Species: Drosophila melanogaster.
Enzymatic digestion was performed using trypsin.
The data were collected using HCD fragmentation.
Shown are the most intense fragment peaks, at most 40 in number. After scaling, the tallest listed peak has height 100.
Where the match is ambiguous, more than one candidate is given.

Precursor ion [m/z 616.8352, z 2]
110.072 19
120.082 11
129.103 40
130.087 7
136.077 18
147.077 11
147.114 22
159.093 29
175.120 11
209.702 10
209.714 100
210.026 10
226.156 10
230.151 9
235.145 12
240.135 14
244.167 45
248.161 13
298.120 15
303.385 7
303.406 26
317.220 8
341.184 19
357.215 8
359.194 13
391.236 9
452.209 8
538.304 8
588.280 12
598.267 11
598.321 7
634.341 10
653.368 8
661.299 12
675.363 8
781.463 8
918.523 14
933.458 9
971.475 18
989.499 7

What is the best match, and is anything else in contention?
WQHKYVFPK
Match confidence: firm

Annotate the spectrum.
imm H (110.072); imm F (120.082); y1-H2O (129.103); y1-NH3 (130.087); imm Y (136.077); y1 (147.114); imm W (159.093); y2-H2O (226.156); y2 (244.167); b2-NH3 (298.120); y3 (391.236); b3 (452.209); int. KYVF (538.304); y5 (653.368); y6 (781.463); y7 (918.523); b7 (989.499)

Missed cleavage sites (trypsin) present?
Yes, 1: after K4.

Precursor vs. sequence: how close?
+4.6 ppm, based on a calculated m/z of 616.8324.

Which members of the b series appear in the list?
b3 and b7.

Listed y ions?
y1, y2, y3, y5, y6 and y7.